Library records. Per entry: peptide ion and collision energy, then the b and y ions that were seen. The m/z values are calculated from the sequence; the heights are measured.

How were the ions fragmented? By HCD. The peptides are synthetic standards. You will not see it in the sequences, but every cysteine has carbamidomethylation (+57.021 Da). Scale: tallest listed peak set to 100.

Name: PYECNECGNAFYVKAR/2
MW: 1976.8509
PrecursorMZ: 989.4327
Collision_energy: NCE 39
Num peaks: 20
175.119 66 y1
246.156 42 y2
261.123 100 b2
374.251 55 y3
390.166 54 b3
473.319 33 y4
550.197 24 b4
636.383 39 y5
664.240 7 b5
783.451 32 y6
793.282 6 b6
854.488 34 y7
968.531 19 y8
1025.553 60 y9
1185.583 62 y10
1314.626 38 y11
1428.669 27 y12
1588.699 19 y13
1717.742 14 y14
1880.805 6 y15

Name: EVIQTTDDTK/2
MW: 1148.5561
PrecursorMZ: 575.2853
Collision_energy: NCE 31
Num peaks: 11
147.113 32 y1
229.118 75 b2
248.160 37 y2
363.187 13 y3
404.688 7 y7(2+)
461.230 15 y8(2+)
478.214 10 y4
579.262 26 y5
680.310 100 y6
808.368 69 y7
921.452 66 y8

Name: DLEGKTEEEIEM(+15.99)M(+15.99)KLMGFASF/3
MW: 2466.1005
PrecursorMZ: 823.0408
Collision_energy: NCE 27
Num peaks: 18
166.086 100 y1
229.118 26 b2
253.118 91 y2
324.155 13 y3
358.161 20 b3
516.230 11 b9(2+)
572.772 6 b10(2+)
637.293 8 b11(2+)
644.325 8 b6
773.368 11 b7
904.918 11 b15(2+)
970.438 24 b16(2+)
998.949 39 b17(2+)
1031.453 19 b9
1072.483 19 b18(2+)
1108.002 27 b19(2+)
1144.537 15 b10
1151.518 14 b20(2+)

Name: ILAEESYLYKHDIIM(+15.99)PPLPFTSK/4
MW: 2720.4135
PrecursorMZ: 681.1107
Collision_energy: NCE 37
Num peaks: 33
147.113 7 y1
227.175 38 b2
234.145 12 y2
290.160 3 y5(2+)
298.213 6 b3
335.193 19 y3
395.229 4 y7(2+)
443.755 23 y8(2+)
482.261 6 y4
517.273 2 y9(2+)
556.298 2 b5
579.314 84 y5
674.351 2 b11(2+)
677.348 1 b17(3+)
692.398 8 y6
731.864 8 b12(2+)
756.400 3 y13(2+)
788.406 4 b13(2+)
789.451 29 y7
806.393 4 b7
886.503 100 y8
901.979 1 y15(2+)
918.466 4 b15(2+)
919.477 2 b8
958.521 1 y16(2+)
1033.539 7 y9
1083.569 2 y18(2+)
1146.623 2 y10
1244.645 1 b21(2+)
1259.707 1 y11
1374.734 1 y12
1462.721 2 b12
1511.793 1 y13

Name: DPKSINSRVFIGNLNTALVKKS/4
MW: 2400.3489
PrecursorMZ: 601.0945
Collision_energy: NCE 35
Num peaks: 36
106.050 30 y1
213.087 13 b2
231.158 1 y4(2+)
234.145 50 y2
287.700 13 y5(2+)
300.163 2 b8(3+)
323.218 13 y6(2+)
341.182 9 b3
362.240 50 y3
373.742 19 y7(2+)
382.208 3 b10(3+)
428.214 4 b4
430.764 13 y8(2+)
438.910 4 b12(3+)
449.741 2 b8(2+)
461.308 33 y4
487.306 6 y9(2+)
499.275 10 b9(2+)
514.619 4 b14(3+)
541.298 4 b5
544.327 7 y10(2+)
572.838 43 y11(2+)
574.392 49 y5
586.316 10 b16(3+)
629.351 16 b11(2+)
645.429 32 y6
657.862 100 b12(2+)
658.721 2 y18(3+)
687.732 9 y19(3+)
714.883 60 b13(2+)
723.411 5 b20(3+)
730.430 7 y20(3+)
746.477 21 y7
771.425 27 b14(2+)
828.447 5 b15(2+)
860.520 13 y8

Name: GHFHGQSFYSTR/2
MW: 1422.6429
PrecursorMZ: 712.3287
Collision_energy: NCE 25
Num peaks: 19
175.119 5 y1
195.088 62 b2
342.156 76 b3
363.199 6 y3
479.215 36 b4
526.262 4 y4
536.236 10 b5
541.754 17 y9(2+)
615.289 100 y10(2+)
664.295 15 b6
673.330 4 y5
683.818 12 y11(2+)
751.327 4 b7
760.362 19 y6
888.421 13 y7
945.442 100 y8
1061.459 5 b9
1082.501 88 y9
1229.570 64 y10

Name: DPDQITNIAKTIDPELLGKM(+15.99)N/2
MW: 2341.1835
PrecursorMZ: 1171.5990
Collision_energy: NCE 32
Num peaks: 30
133.061 2 y1
213.087 13 b2
280.096 16 y2
328.114 12 b3
408.191 19 y3
456.173 52 b4
465.213 59 y4
569.257 36 b5
578.297 20 y5
670.304 13 b6
691.381 14 y6
784.347 15 b7
826.412 10 b15(2+)
882.954 5 b16(2+)
897.431 30 b8
917.476 100 y8
968.468 19 b9
1008.046 7 y18(2+)
1032.503 8 y9
1096.563 5 b10
1105.572 8 b20(2+)
1114.086 25 y20(2+)
1145.587 6 y10
1197.611 7 b11
1246.635 9 y11
1310.695 29 b12
1374.730 7 y12
1425.722 46 b13
1651.817 4 b15
1877.985 4 b17

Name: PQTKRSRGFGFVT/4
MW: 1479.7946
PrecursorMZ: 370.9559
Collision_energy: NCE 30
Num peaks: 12
120.066 70 y1
226.119 7 b2
327.166 1 b3
372.540 22 b10(3+)
421.563 9 b11(3+)
427.751 3 b7(2+)
455.261 1 b4
456.262 3 b8(2+)
529.796 10 b9(2+)
558.307 100 b10(2+)
577.825 1 y10(2+)
631.841 60 b11(2+)

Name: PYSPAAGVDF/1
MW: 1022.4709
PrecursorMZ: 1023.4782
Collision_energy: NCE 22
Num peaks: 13
261.123 1 b2
348.155 7 b3
445.208 2 b4
508.240 4 y5
516.245 23 b5
579.277 1 y6
587.282 43 b6
644.304 17 b7
676.330 100 y7
743.372 74 b8
763.362 42 y8
858.399 48 b9
926.425 2 y9

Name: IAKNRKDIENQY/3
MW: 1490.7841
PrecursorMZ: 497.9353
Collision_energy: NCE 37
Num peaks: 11
182.081 100 y1
185.128 27 b2
356.235 3 b6(2+)
413.748 51 b7(2+)
470.290 23 b8(2+)
534.812 83 b9(2+)
591.833 50 b10(2+)
655.862 11 b11(2+)
711.462 5 b6
826.489 37 b7
1068.616 14 b9

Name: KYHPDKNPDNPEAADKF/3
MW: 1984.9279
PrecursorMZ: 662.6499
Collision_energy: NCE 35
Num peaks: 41
166.086 31 y1
276.145 1 y5(2+)
292.166 29 b2
294.181 46 y2
321.156 1 b5(2+)
385.203 4 b6(2+)
389.193 37 y7(2+)
409.208 19 y3
429.224 100 b3
442.225 15 b7(2+)
446.214 2 y8(2+)
480.245 16 y4
490.751 5 b8(2+)
526.277 2 b4
548.265 35 b9(2+)
551.282 26 y5
552.254 16 y10(2+)
605.286 19 b10(2+)
609.275 2 y11(2+)
641.304 13 b5
653.812 4 b11(2+)
673.323 4 y12(2+)
680.325 9 y6
718.334 8 b12(2+)
730.836 1 y13(2+)
753.852 9 b13(2+)
769.399 8 b6
777.378 49 y7
779.363 26 y14(2+)
789.371 7 b14(2+)
846.884 12 b15(2+)
847.892 8 y15(2+)
883.442 10 b7
891.421 13 y8
910.932 1 b16(2+)
929.424 1 y16(2+)
1006.448 4 y9
1095.522 7 b9
1103.500 15 y10
1209.565 7 b10
1217.543 2 y11

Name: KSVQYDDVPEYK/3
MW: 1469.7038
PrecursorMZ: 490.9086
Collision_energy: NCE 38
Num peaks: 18
147.113 26 y1
216.134 4 b2
222.134 1 b4(2+)
268.639 35 y4(2+)
310.176 96 y2
315.203 12 b3
433.201 1 y7(2+)
439.219 14 y3
443.261 16 b4
536.271 100 y4
606.325 7 b5
635.340 6 y5
721.352 7 b6
750.367 4 y6
836.378 33 b7
865.394 3 y7
935.447 1 b8
1028.457 1 y8

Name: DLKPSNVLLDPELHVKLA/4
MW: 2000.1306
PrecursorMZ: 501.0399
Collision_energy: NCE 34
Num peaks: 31
203.139 16 y2
229.118 26 b2
284.184 1 y5(2+)
302.852 1 y8(3+)
328.174 3 b6(2+)
331.234 13 y3
340.726 3 y6(2+)
341.194 1 y9(3+)
357.213 3 b3
377.708 3 b7(2+)
378.889 1 y10(3+)
405.248 2 y7(2+)
416.583 1 y11(3+)
430.302 5 y4
434.250 1 b8(2+)
453.774 100 y8(2+)
511.287 20 y9(2+)
541.298 3 b5
548.982 1 y15(3+)
567.361 7 y5
567.830 13 y10(2+)
591.680 1 y16(3+)
624.372 5 y11(2+)
655.341 32 b6
680.445 4 y6
754.409 19 b7
809.488 2 y7
867.493 2 b8
906.541 12 y8
1021.568 4 y9
1134.652 1 y10

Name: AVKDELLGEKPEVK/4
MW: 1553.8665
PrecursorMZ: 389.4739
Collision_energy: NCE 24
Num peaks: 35
147.113 10 y1
171.113 6 b2
207.621 1 b4(2+)
236.642 1 y4(2+)
246.181 24 y2
262.817 1 y7(3+)
272.142 2 b5(2+)
299.208 1 b3
300.511 9 y8(3+)
300.689 4 y5(2+)
328.684 1 b6(2+)
338.206 1 y9(3+)
365.211 3 y6(2+)
375.224 1 y3
393.721 100 y7(2+)
394.224 39 b11(3+)
414.235 4 b4
450.263 57 y8(2+)
462.261 14 y12(3+)
470.261 1 b13(3+)
472.277 25 y4
495.284 8 y13(3+)
506.806 2 y9(2+)
543.277 31 b5
571.327 1 y10(2+)
600.372 9 y5
628.840 6 y11(2+)
655.354 2 b12(2+)
656.361 25 b6
692.888 2 y12(2+)
729.414 2 y6
769.445 1 b7
786.436 8 y7
899.520 1 y8
1012.604 1 y9